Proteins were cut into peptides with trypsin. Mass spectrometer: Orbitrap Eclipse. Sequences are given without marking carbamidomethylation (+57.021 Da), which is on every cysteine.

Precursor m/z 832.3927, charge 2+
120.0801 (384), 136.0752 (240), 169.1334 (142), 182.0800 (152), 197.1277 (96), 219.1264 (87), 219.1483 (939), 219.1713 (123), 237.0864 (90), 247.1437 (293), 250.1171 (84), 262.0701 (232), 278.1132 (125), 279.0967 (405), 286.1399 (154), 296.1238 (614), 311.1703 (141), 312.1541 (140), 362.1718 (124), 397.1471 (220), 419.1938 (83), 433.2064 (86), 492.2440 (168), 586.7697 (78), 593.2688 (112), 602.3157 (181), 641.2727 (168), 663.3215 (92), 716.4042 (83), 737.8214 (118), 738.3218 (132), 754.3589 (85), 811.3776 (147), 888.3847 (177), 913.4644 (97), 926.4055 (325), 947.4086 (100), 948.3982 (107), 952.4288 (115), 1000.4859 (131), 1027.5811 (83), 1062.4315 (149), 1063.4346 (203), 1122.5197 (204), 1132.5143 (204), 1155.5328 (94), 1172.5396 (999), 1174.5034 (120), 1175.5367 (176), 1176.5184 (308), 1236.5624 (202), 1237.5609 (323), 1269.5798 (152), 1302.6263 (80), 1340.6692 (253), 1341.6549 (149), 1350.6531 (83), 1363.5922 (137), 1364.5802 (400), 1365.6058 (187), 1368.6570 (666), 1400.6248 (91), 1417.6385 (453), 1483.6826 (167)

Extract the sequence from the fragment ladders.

The precursor at m/z 832.3927, charge 2+, has a neutral mass of 1662.771 Da.

With water plus a proton (19.018) as the starting point, the y ladder from the C-terminus reads:
y1 182.0800: +163.0622 = Y
y2 296.1238: +114.0438 = N
y4 492.2440: +196.1202 = perhaps P + V (order unknown)
y ion 888.3847: +396.1407 = a gap (residues unknown)
y ion 1132.5143: +244.1296 = perhaps F + P, or L/I + M (order unknown)
y ion 1302.6263: +170.1120 = perhaps A + V, or G + L/I (order unknown)
y ion 1417.6385: +115.0122 = D
Between the last y ion and the whole peptide (MH+): 246.14 = perhaps F + V (order unknown)

Series: b; read from: N-terminus; start: a proton (1.007):
b2 247.1437: +246.1364 = perhaps F + V (order unknown)
b3 362.1718: +115.0281 = D
b4 419.1938: +57.0220 = G
b6 663.3215: +244.1277 = perhaps F + P, or L/I + M (order unknown)
b8 913.4644: +250.1429 = perhaps H + L/I (order unknown)
b9 1000.4859: +87.0215 = S
b11 1172.5396: +172.0537 = perhaps D + G (order unknown)
b12 1269.5798: +97.0402 = P
b13 1368.6570: +99.0772 = V
Step from the last b ion to MH+ less water: 277.11 = perhaps N + Y (order unknown)

b 419.1938 plus y 1132.5143 differs from the neutral mass plus two protons by 113.08 = L/I
b 663.3215 plus y 1132.5143 differs from the neutral mass plus two protons by 131.05 = M
b 663.3215 plus y 888.3847 differs from the neutral mass plus two protons by 113.08 = L/I
b 913.4644 plus y 888.3847 differs from the neutral mass plus two protons by 137.06 = H

Reading, N- to C-terminus: {246.1364}DGLMLHS{172.0537}PVNY (unresolved stretches are given as masses). Read L as L or I.

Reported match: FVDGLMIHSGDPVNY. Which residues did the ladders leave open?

The gap of 246.1364 is FV, calculated 246.137.
The gap of 172.0537 is GD, calculated 172.048.
The whole peptide comes to 1662.771 Da, against 1662.771 measured.

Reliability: very strong, 99%
Peak labels: 1172.5396 (b11), 219.1483 (a2), 1368.6570 (b13), 296.1238 (y2), 1417.6385 (y13), 279.0967 (y2-NH3), 120.0801 (F immonium), 247.1437 (b2), 1340.6692 (a13), 136.0752 (Y immonium), 397.1471 (internal-HSGD), 1132.5143 (y10), 888.3847 (y8), 492.2440 (y4), 286.1399 (internal-DGL), 1269.5798 (b12), 182.0800 (y1), 169.1334 (internal-PV-CO), 311.1703 (internal-PVN), 312.1541 (internal-DPV), 1000.4859 (b9), 278.1132 (y2-H2O), 362.1718 (b3), 913.4644 (b8), 197.1277 (internal-PV), 663.3215 (b6), 1400.6248 (y13-NH3), 1350.6531 (b13-H2O), 419.1938 (b4), 1302.6263 (y12), 586.7697 (b11²⁺)